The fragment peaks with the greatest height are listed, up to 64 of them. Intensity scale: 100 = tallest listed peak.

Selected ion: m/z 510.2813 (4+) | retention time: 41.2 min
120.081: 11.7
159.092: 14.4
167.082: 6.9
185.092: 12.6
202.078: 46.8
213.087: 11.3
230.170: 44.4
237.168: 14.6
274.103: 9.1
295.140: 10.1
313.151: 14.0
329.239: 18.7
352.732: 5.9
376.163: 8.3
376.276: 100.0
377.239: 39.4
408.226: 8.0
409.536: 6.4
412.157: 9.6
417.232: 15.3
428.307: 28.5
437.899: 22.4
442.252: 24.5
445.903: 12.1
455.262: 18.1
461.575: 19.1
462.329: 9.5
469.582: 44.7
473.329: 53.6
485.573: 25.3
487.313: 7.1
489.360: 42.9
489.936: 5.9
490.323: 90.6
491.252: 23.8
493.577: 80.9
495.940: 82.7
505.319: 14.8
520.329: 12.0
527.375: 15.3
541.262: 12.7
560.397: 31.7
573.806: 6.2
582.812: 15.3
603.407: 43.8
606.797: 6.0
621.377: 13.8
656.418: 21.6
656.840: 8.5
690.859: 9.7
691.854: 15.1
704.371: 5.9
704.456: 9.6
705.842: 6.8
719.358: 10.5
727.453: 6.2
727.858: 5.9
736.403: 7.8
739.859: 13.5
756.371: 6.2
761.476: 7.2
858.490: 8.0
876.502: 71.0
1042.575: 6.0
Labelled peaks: 159.09: immonium W, 230.17: cleaved tag, 329.24: b1, 376.28: y1, 428.31: b2, 489.36: y2, 527.38: b3, 541.26: y8-NH3++, 560.40: y3, 606.80: y9++, 656.42: b4, 691.85: y11++, 727.45: b5, 756.37: y12++
Best match: (+229.16)-VVVEAVNGAAWDALK(+229.16) + a calcium ion in place of two protons (+37.947 Da) (site open) 0.90

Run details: This one is from Chryseobacterium sp. P567. Experimental condition: strain: WX1; material: cells; time: 24 h; medium: doxycycline degradation medium. Cleaved with trypsin. Measured on Orbitrap Exploris 480 (HCD).